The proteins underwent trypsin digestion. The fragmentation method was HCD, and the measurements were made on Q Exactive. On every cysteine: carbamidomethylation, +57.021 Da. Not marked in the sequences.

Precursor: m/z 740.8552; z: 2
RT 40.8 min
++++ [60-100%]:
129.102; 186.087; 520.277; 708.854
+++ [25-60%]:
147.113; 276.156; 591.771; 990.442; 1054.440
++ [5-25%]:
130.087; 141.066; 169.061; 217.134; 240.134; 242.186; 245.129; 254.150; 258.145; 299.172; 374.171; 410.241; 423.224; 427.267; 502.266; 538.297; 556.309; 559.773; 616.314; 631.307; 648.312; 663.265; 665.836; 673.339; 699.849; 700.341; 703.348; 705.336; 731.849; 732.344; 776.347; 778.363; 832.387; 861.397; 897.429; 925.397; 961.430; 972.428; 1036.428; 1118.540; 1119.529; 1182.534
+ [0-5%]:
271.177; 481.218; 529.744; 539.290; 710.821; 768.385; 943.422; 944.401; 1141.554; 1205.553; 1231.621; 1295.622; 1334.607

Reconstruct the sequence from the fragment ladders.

The precursor, m/z 740.8552 with charge state 2+, has neutral mass 1479.696 Da.

Take water plus a proton (19.018) as the start and read the y series from the C-terminus:
y1 147.113: +128.095 = K
y2 276.156: +129.043 = E
y3 423.224: +147.068 = F
y4 520.277: +97.053 = P
y6 778.363: +258.086 = a mass that would fit E + E
y7 925.397: +147.034 = M(+15.99)
y8 1054.440: +129.043 = E
y9 1182.534: +128.094 = K
y10 1295.622: +113.088 = L/I
Final y -> MH+: 185.08 = maybe A + N, or G + Q; order not shown

Start at 1.007 (a proton) and follow the b series from the N-terminus:
b2 186.087: +185.080 = maybe A + N, or G + Q; order not shown
b3 299.172: +113.085 = L/I
b4 427.267: +128.095 = K
b5 556.309: +129.042 = E
b6 703.348: +147.039 = M(+15.99)
b7 832.387: +129.039 = E
b8 961.430: +129.043 = E
b10 1205.553: +244.123 = maybe F + P, or L/I + M; order not shown
Between the last b ion and the whole peptide (MH+ - H2O): 257.14 = maybe E + K, or R + T; order not shown

Result: [185.080]LKEM(ox)EEPFEK, incomplete where a mass is shown. Leu and Ile weigh the same, so both are written L.

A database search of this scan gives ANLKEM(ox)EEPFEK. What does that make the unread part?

Gap 185.080 -> AN (185.080)
Peptide mass: 1479.692 Da (calculated).

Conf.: firm
Fragment matches:
b_2	186.087
y_4	520.277
parent-CH4SO++	708.854
y_1-H2O	129.102
y_8	1054.440
y_8-CH4SO	990.442
y_9++	591.771
y_1	147.113
y_2	276.156
y_10++	648.312
y_2-H2O	258.145
b_3	299.172
b_8	961.430
LK internal	242.186
y_9	1182.534
y_7	925.397
EPF internal	374.171
y_7-CH4SO	861.397
y_9-CH4SO	1118.540
b_5	556.309
y_1-NH3	130.087
PF-CO internal	217.134
y_6	778.363
y_9-CH4SO++	559.773
b_2-NH3	169.061
parent-NH3++	732.344
y_3	423.224
y_11++	705.336
y_8-H2O	1036.428
parent-H2O++	731.849
b_8-CH4SO	897.429
y_10-CH4SO++	616.314
PF internal	245.129
y_5-H2O	631.307
b_4-NH3	410.241
b_5-H2O	538.297
b_7	832.387
y_4-H2O	502.266
y_11-CH4SO++	673.339
b_6	703.348
b_4	427.267
b_10	1205.553
y_10	1295.622
y_10-CH4SO	1231.621
b_8-NH3	944.401
b_9++	529.744
b_10-CH4SO	1141.554
b_8++	481.218
b_8-H2O	943.422
a_3	271.177
b_7-CH4SO	768.385